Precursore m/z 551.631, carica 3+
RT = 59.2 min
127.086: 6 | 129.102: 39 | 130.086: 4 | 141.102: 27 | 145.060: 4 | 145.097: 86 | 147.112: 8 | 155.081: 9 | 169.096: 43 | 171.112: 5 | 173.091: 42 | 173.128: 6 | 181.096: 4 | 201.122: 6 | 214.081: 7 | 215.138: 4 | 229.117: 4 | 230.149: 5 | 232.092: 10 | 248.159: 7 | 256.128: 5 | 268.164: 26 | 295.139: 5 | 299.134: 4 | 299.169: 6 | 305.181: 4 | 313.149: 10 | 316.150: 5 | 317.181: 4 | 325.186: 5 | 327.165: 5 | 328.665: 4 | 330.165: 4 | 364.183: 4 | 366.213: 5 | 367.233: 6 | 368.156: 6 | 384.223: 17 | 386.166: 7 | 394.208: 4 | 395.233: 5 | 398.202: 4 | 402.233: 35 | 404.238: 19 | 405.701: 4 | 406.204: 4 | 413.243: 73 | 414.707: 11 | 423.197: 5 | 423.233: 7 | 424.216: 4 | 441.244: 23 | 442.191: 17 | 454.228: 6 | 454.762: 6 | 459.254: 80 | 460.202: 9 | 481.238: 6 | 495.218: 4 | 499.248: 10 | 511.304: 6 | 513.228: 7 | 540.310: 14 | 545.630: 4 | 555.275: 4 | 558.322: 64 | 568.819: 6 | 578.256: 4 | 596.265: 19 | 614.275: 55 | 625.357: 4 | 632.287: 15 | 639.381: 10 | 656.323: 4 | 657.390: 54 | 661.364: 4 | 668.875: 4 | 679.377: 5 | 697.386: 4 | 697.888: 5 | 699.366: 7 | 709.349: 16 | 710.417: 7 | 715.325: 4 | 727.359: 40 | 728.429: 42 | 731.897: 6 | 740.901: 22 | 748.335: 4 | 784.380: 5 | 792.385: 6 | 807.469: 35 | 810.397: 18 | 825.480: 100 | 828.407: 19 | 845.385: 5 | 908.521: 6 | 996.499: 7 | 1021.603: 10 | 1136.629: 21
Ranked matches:
1. TASGS(-18.01)IDITPAVVGPGTK | possible, 60%
2. TAS(-18.01)GSIDITPAVVGPGTK | unlikely, 10%
3. TASGSID(-18.01)ITPAVVGPGTK | unlikely, 10%
4. TASGSIDIT(-18.01)PAVVGPGTK | unlikely, 5%
Protein: Uncharacterized protein (NVIE_016740, A0A060HS03)
Organism: Nitrososphaera viennensis
Peak annotations under the best match: 147.112 -> y1 | 248.159 -> y2 | 305.181 -> y3 | 402.233 -> y4 | 459.254 -> y5 | 558.322 -> y6 | 657.390 -> y7 | 728.429 -> y8 | 825.480 -> y9 | 413.243 -> y9++ | 668.875 -> y14++ | 697.386 -> y15++ | 740.901 -> y16++ | 173.091 -> b2 | 386.166 -> b5 | 499.248 -> b6 | 614.275 -> b7 | 727.359 -> b8 | 828.407 -> b9 | 996.499 -> b11 | 129.102 -> y1-H2O | 130.086 -> y1-NH3 | 230.149 -> y2-H2O | 384.223 -> y4-H2O | 441.244 -> y5-H2O | 540.310 -> y6-H2O | 639.381 -> y7-H2O | 710.417 -> y8-H2O | 807.469 -> y9-H2O | 404.238 -> y9-H2O++ | 908.521 -> y10-H2O | 454.762 -> y10-H2O++ | 1021.603 -> y11-H2O | 511.304 -> y11-H2O++ | 1136.629 -> y12-H2O | 568.819 -> y12-H2O++ | 625.357 -> y13-H2O++ | 731.897 -> y16-H2O++ | 155.081 -> b2-H2O | 299.134 -> b4-H2O | 368.156 -> b5-H2O | 481.238 -> b6-H2O | 596.265 -> b7-H2O | 709.349 -> b8-H2O | 810.397 -> b9-H2O | 145.097 -> a2 | 699.366 -> a8 | 545.630 -> prec-H2O+++ | 141.102 -> int PA-CO | 145.060 -> int SG | 169.096 -> int PA | 171.112 -> int AV | 201.122 -> int ID-CO | 214.081 -> int SGS(-18.01) | 215.138 -> int IT | 229.117 -> int ID | 256.128 -> int PGT | 268.164 -> int PAV | 313.149 -> int GPGT | 327.165 -> int SGS(-18.01)I | 330.165 -> int DIT | 367.233 -> int PAVV | 697.888 -> y15++ M+1

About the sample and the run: The sample is from Nitrososphaera viennensis EN76. The study investigates the subunit composition and structure of the archaeal ammonia monooxygenase (AMO) complex. This dataset holds the in-gel DSSO cross-linking of the AMO band cut from a blue-native PAGE gel of Nitrososphaera viennensis membrane extracts, one sample measured with and without FAIMS at several compensation voltages. Proteins were subjected to digestion with trypsin. Precursors were fragmented using HCD; instrument: Q Exactive HF.